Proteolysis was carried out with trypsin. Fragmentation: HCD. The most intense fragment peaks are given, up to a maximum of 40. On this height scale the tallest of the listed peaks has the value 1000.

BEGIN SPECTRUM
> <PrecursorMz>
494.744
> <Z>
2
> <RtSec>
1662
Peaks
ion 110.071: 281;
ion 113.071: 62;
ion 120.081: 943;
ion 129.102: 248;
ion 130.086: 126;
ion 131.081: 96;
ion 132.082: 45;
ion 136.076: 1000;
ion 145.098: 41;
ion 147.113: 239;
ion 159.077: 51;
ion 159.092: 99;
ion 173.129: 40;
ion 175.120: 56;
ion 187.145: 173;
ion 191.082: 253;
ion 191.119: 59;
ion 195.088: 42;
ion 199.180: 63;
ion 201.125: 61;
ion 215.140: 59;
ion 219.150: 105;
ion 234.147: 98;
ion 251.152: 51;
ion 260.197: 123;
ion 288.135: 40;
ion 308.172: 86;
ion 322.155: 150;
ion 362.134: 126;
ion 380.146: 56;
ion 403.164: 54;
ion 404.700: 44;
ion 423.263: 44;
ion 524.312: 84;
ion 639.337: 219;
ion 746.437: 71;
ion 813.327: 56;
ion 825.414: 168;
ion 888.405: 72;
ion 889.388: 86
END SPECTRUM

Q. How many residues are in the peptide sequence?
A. The peptide is 7 residues long.

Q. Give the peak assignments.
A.
| m/z | ion |
|---|---|
| 147.113 | y1 +K |
| 260.197 | y2 +L |
| 423.263 | y3 +Y |
| 524.312 | y4 +T |
| 639.337 | y5 +D |
| 825.414 | y6 +W |
| 129.102 | y1-H2O |
| 130.086 | y1-NH3 |
| 404.700 | y6-NH3++ |
| 322.155 | a2 |
| 362.134 | internal-DTY-H2O |
| 380.146 | internal-DTY |
| 403.164 | internal-WDT |
| 136.076 | immonium Y |
| 159.092 | immonium W |

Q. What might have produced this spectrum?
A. YWDTYLK (99%)

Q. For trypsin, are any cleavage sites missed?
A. None.

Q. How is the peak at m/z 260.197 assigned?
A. The signal at m/z 260.197 is annotated y2: the last 2 residues (LK), charge 1+.

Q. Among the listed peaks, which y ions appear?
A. y1, y2, y3, y4, y5 and y6.

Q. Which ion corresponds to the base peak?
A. Ion immonium Y is the peak at m/z 136.076: the immonium ion of tyrosine.